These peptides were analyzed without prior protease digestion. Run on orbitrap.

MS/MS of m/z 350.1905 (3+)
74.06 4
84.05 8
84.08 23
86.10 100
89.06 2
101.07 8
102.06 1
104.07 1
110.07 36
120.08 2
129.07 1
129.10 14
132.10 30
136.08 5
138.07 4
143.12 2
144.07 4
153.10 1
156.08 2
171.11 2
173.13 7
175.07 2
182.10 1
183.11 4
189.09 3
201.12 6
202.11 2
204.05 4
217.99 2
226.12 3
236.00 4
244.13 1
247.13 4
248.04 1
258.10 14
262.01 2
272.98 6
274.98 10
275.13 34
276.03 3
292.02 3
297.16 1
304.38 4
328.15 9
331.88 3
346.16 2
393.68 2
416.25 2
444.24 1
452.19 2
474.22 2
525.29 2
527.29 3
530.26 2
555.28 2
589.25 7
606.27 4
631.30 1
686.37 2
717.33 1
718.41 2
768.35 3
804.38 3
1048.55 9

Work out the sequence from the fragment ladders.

Precursor (3+) at m/z 350.1905: neutral mass 1047.550 Da.

b ladder as read from the N-terminus, with a proton (1.007) as the base:
b2 275.13: +274.12 = tentatively H + H
b3 346.16: +71.03 = A
b4 474.22: +128.06 = Q
b5 589.25: +115.03 = D
b7 804.38: +215.13 = possibly K + S
From: last b ion; to: whole peptide (MH+ - H2O); difference: 226.17 = tentatively L/I + L/I

So far the sequence reads [274.12]AQD[215.13][226.17], with masses in place of the unread parts.

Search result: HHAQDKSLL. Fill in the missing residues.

- HH: calculated 274.118, observed 274.12
- KS: calculated 215.127, observed 215.13
- LL: calculated 226.168, observed 226.17
Its calculated mass is 1047.546 Da, and the precursor gives 1047.550.

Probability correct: 0.99
Assigned peaks: 86.10 is L/I immonium, 110.07 is H immonium, 275.13 is b2, 132.10 is y1, 84.08 is K-17 immonium, 1048.55 is parent, 328.15 is b3-18, 84.05 is Q-17 immonium, 101.07 is Q immonium, 589.25 is b5, 173.13 is internal SL-28, 201.12 is internal SL, 138.07 is b2^2, 183.11 is internal SL-18, 247.13 is a2, 804.38 is b7, 452.19 is internal HAQD, 474.22 is b4, 346.16 is b3, 393.68 is b7-18^2, 686.37 is y6-17, 244.13 is internal DK, 444.24 is internal DKSL